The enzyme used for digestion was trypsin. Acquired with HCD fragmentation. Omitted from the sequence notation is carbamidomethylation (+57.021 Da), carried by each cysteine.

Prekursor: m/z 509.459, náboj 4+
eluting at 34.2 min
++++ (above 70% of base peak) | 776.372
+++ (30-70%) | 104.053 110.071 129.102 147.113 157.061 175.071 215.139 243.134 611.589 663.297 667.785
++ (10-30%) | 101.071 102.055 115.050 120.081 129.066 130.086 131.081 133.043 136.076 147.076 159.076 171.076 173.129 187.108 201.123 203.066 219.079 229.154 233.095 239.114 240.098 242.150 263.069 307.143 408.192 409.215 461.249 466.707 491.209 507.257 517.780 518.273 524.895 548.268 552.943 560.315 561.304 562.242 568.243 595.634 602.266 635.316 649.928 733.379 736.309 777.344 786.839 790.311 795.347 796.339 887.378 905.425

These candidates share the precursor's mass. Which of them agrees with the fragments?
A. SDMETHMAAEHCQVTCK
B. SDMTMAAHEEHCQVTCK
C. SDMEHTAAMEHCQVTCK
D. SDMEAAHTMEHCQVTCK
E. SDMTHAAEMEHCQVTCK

Chosen: A (SDMETHMAAEHCQVTCK). The matched b and y ions number 16 for A, 10 for B, 13 for C, 12 for D and 10 for E.

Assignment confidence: 99%
Assigned peaks: 147.113 (y_1+), 307.143 (y_2+), 408.192 (y_3+), 507.257 (y_4+), 635.316 (y_5+), 795.347 (y_6+), 466.707 (y_7++), 602.266 (y_10++), 667.785 (y_11++), 736.309 (y_12++), 491.209 (y_12+++), 786.839 (y_13++), 524.895 (y_13+++), 611.589 (y_15+++), 649.928 (y_16+++), 203.066 (b_2+), 129.102 (y_1-H2O+), 130.086 (y_1-NH3+), 777.344 (y_6-H2O+), 175.071 (a_2+), 101.071 (Q immonium), 102.055 (E immonium), 104.053 (M immonium), 110.071 (H immonium), 133.043 (C(cam) immonium)